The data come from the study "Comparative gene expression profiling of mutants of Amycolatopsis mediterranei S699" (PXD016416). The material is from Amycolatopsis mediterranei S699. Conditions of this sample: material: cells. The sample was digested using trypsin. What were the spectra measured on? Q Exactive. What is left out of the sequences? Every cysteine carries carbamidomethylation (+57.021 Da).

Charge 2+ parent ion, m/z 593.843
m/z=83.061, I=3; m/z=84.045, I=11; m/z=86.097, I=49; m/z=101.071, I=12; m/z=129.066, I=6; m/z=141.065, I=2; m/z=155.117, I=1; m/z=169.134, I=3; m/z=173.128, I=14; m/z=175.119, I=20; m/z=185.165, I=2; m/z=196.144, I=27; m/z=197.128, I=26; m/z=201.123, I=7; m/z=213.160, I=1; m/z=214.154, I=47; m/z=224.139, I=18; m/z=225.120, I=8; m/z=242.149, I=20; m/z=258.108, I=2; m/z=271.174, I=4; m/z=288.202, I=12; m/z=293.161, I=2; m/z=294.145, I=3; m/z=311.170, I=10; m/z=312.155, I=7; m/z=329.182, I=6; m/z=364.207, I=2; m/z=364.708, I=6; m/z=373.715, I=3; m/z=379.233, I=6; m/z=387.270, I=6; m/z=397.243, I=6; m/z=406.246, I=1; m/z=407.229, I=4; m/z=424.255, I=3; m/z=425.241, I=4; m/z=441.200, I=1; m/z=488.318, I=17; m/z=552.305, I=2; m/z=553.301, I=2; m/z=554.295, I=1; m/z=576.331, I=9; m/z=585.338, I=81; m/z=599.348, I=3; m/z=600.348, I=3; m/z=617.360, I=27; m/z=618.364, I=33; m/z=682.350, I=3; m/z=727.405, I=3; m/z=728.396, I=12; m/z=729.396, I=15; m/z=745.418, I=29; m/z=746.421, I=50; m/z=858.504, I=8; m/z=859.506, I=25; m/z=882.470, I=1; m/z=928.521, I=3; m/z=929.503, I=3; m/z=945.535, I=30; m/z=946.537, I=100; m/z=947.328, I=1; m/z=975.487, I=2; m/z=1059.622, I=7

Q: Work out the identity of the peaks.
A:
y1 +R	175.12
y2 +L	288.20
y3 +V	387.27
y4 +T	488.32
y5 +E	617.36
y6 +Q	745.42
y7 +L	858.50
y8 +S	945.54
b2 +QL	242.15
b3 +S	329.18
y2-NH3	271.17
y5-H2O	599.35
y6-H2O	727.41
y6-NH3	728.40
y6-H2O++	364.21
b2-H2O	224.14
b2-NH3	225.12
b3-H2O	311.17
b3-NH3	312.16
b4-H2O	424.26
b4-NH3	425.24
b5-NH3	553.30
a1	101.07
a2	214.15
int. LS-CO	173.13
int. VL-CO	185.17
int. LS	201.12
int. VL	213.16
int. QE	258.11
Imm-E-H2O	84.05
Imm-L/I	86.10

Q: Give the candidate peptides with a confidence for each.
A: QLSLQETVLR (prob. 0.99)

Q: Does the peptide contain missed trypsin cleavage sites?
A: None present.